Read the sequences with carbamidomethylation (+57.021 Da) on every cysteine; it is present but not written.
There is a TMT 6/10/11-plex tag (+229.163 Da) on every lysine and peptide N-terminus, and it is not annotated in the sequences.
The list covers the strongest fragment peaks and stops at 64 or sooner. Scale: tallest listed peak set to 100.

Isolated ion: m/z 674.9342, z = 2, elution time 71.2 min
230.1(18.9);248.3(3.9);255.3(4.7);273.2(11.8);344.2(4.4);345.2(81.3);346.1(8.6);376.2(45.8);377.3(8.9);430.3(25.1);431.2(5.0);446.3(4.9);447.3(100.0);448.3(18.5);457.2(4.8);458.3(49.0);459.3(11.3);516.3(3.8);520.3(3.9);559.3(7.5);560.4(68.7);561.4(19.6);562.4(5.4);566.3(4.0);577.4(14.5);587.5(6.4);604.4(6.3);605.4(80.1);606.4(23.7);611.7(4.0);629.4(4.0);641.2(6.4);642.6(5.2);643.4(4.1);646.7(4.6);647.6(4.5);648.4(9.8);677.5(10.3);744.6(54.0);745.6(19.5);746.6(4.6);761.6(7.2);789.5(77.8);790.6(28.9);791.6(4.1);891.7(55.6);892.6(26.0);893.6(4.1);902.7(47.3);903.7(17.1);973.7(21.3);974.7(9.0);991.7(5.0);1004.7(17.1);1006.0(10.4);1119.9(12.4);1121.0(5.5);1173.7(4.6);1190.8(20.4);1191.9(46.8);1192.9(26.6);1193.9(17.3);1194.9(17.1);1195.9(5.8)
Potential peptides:
  DIFALIAK (0.99)
Modified residues: only the fixed ones
Molecular formula: C59[13C]8H111N11[15N]2O15
Calculated monoisotopic mass: 1347.8532 Da
Mass error: +0.5 ppm
Intensity explained: 74%
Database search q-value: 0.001
Source protein: EF-hand domain-containing protein (PCAL00307_LOCUS5702, A0A7S3ZQ15)
Precursor neutral mass: 1347.854 Da
Ion assignments:
ion	m/z
b1	345.2
y1	376.2
y1 M+1	377.3
a2 or y2-NH3	430.3
y6++	446.3
y2	447.3
y2 M+1	448.3
b2	458.3
b2 M+1	459.3
y3	560.4
y3 M+1	561.4
a3	577.4
b3-H2O	587.5
b3	605.4
b3 M+1	606.4
y5	744.6
y5 M+1	745.6
a5	761.6
b5	789.5
b5 M+1	790.6
y6	891.7
y6 M+1	892.6
b6	902.7
b6 M+1	903.7
b7	973.7
b7 M+1	974.7
y7	1004.7

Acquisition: Species sampled: Pelagomonas calceolata. The sample: strain: CCMP1756; material: cells; medium: Aquil synthetic seawater; mixed conditions: iron replete, deplete and resupply at high and low light, day and night, plus pooled reference; fraction: 3. Digestion protease: trypsin. Acquisition details: instrument LTQ Orbitrap Velos, fragmentation CID. Fragment masses are of low resolution, good to about 0.5 m/z.